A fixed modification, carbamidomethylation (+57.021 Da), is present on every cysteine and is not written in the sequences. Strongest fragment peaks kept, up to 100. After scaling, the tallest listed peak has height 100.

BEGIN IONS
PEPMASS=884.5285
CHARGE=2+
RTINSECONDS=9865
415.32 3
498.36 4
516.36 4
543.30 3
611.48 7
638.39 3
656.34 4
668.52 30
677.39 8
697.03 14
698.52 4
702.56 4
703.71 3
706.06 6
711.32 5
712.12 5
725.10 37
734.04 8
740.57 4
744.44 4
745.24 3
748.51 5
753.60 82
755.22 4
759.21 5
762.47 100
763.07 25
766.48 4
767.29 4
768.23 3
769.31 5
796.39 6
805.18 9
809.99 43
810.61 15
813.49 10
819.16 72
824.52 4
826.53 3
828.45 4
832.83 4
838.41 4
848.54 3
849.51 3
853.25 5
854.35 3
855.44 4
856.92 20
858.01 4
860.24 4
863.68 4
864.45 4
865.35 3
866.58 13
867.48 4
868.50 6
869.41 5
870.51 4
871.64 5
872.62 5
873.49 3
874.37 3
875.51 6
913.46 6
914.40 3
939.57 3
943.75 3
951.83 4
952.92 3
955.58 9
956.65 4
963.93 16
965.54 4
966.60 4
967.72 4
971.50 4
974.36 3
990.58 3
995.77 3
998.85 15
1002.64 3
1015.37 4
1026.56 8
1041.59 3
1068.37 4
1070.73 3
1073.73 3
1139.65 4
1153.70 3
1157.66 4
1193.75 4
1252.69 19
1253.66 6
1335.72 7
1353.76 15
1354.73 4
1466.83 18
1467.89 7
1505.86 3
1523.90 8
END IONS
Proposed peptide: TGLLLLSDPDKVTIGLL
How sure: 0.99
Alternatives: none
Modifications: none
Monoisotopic mass: 1767.0394 Da
Matched intensity: 55%
Backbone bonds with an ion: 9 of 16
Species: Homo sapiens
Termini: one end was not made by the enzyme
Explained peaks: 415.32 is y4; 516.36 is y5; 611.48 is b6; 668.52 is b13-H2O++; 698.52 is b7; 725.10 is b14-H2O++; 753.60 is b15-H2O++; 762.47 is b15++; 809.99 is b16-H2O++; 813.49 is b8; 819.16 is b16++; 955.58 is y9; 956.65 is y9 iso1; 1139.65 is y11-H2O; 1153.70 is b11; 1157.66 is y11; 1252.69 is b12; 1335.72 is b13-H2O; 1353.76 is b13; 1354.73 is b13 iso1; 1466.83 is b14; 1467.89 is b14 iso1; 1505.86 is b15-H2O; 1523.90 is b15

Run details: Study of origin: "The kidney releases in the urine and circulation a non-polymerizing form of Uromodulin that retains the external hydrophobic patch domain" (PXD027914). Species of origin: Homo sapiens. Sample conditions: method: Orbitrap Fusion Lumos, trypsin digest, CID. Digestion: trypsin. Fragmentation was carried out by CID. The fragment scans are low resolution (about ±0.5 m/z).